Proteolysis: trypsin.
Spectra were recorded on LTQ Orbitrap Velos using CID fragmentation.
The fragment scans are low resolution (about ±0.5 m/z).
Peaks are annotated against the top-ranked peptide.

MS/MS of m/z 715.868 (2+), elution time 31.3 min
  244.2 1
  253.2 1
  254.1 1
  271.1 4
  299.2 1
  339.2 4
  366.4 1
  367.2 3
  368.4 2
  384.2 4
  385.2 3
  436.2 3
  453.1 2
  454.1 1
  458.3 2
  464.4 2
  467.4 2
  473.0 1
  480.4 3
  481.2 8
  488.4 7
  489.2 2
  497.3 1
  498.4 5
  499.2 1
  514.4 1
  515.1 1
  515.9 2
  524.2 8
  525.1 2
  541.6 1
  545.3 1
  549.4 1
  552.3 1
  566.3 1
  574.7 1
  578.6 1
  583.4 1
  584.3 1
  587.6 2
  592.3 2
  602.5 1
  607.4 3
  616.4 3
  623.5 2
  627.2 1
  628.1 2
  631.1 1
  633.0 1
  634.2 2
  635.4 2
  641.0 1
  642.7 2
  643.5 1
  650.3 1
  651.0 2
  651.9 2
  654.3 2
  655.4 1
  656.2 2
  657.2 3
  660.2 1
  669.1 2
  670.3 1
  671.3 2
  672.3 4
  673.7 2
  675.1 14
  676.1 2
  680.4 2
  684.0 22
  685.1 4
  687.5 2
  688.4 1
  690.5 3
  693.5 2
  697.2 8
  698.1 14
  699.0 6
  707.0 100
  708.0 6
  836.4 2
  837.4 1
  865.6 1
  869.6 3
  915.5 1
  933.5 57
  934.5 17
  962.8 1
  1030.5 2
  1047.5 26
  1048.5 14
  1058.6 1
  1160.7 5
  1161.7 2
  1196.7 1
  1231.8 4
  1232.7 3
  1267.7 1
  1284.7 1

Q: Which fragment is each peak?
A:
mz,ion
436.2,y4
836.4,y8
933.5,y9 +P
467.4,y9^2
1047.5,y10 +N
1160.7,y11 +I
1231.8,y12 +A
616.4,y12^2
384.2,b4
498.4,b5 +N
690.5,y7-NH3
367.2,b4-NH3
480.4,b5-H2O
481.2,b5-NH3
707.0,p-H2O^2
499.2,b5 M+1
837.4,y8 M+1
934.5,y9 M+1
1048.5,y10 M+1
1161.7,y11 M+1
1232.7,y12 M+1

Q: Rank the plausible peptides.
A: QAAINPEGTIM[+15.9949]AAK
Confidence: almost certain, 99%